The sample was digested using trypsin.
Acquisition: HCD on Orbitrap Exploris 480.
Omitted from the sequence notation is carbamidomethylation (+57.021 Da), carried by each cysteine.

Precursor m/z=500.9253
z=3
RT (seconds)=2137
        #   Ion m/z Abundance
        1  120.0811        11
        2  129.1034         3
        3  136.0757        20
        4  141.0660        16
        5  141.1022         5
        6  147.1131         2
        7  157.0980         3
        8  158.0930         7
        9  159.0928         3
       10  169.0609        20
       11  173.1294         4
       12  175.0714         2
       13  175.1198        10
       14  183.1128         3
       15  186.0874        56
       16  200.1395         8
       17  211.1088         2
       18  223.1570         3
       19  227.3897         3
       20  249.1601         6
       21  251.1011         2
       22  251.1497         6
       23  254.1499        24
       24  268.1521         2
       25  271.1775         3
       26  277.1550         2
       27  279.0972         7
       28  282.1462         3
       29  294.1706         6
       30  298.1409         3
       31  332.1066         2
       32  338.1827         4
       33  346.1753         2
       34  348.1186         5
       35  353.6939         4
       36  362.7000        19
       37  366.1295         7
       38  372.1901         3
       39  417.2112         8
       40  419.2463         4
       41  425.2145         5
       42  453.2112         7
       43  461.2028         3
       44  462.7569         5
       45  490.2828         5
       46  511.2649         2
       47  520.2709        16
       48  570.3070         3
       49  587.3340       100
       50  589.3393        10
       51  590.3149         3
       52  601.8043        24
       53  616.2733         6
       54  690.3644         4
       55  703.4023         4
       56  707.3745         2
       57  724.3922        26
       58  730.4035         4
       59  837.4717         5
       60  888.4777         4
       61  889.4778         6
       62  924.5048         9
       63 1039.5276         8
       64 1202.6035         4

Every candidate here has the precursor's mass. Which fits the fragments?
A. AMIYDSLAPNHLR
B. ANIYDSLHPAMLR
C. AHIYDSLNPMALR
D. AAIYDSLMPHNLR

It is B, ANIYDSLHPAMLR.

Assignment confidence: 0.99
Matched peaks:
175.1198,y1 +R
419.2463,y3 +ML
490.2828,y4 +A
587.3340,y5 +P
294.1706,y5(2+)
724.3922,y6 +H
362.7000,y6(2+)
837.4717,y7 +L
924.5048,y8 +S
462.7569,y8(2+)
1039.5276,y9 +D
520.2709,y9(2+)
1202.6035,y10 +Y
601.8043,y10(2+)
186.0874,b2 +AN
570.3070,y5-NH3
707.3745,y6-NH3
511.2649,y9-H2O(2+)
169.0609,b2-NH3
282.1462,b3-NH3
158.0930,a2
271.1775,a3
223.1570,int LH-CO
249.1601,int IY-CO
251.1011,int YD-CO
251.1497,int LH
277.1550,int IY
279.0972,int YD
338.1827,int SLH
348.1186,int YDS-H2O
366.1295,int YDS
453.2112,int DSLH
136.0757,immonium Y